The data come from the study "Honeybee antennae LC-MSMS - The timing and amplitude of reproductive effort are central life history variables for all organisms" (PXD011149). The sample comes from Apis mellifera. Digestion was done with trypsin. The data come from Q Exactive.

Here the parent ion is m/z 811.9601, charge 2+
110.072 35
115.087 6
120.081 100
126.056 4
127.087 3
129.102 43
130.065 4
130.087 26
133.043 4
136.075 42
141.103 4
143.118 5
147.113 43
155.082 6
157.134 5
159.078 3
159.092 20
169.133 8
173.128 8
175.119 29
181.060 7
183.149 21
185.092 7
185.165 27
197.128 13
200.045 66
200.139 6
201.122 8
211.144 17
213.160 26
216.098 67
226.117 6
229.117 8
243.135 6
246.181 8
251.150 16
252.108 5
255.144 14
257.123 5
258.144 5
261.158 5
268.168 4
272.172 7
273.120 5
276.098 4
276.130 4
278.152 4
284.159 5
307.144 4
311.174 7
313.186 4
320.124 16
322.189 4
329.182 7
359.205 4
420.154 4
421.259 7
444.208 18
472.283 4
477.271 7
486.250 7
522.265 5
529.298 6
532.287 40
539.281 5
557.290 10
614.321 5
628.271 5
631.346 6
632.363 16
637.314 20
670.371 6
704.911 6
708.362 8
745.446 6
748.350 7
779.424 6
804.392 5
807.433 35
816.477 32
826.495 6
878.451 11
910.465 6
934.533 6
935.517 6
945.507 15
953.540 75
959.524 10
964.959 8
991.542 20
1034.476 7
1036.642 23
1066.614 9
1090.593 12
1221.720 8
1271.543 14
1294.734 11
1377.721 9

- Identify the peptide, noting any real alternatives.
  SQLDLIHALVTDAVK
Certainty: secure
Close rivals: none

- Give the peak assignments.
  imm H: 110.072
y1-H2O: 129.102
y1-NH3: 130.087
y1: 147.113
b2: 216.098
y2: 246.181
b3-H2O: 311.174
int IHA: 322.189
b3: 329.182
b4: 444.208
y9^2: 477.271
a5: 529.298
b5-H2O: 539.281
b5: 557.290
y6: 632.363
b6: 670.371
y7: 745.446
b7: 807.433
y8: 816.477
y9-H2O: 935.517
y9: 953.540
b9: 991.542
y10: 1066.614
y12: 1294.734
b13: 1377.721

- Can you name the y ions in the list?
  y1, y2, y6, y7, y8, y9, y10 and y12.

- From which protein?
  Succinate-semialdehyde dehydrogenase, mitochondrial (412305, A0A7M7R8U8), residues 352 to 366.

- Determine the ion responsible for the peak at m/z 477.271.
  The peak at m/z 477.271 is the ion y9^2, which here means the last 9 residues (HALVTDAVK), charge 2+.

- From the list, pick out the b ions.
  b2, b3, b4, b5, b6, b7, b9 and b13.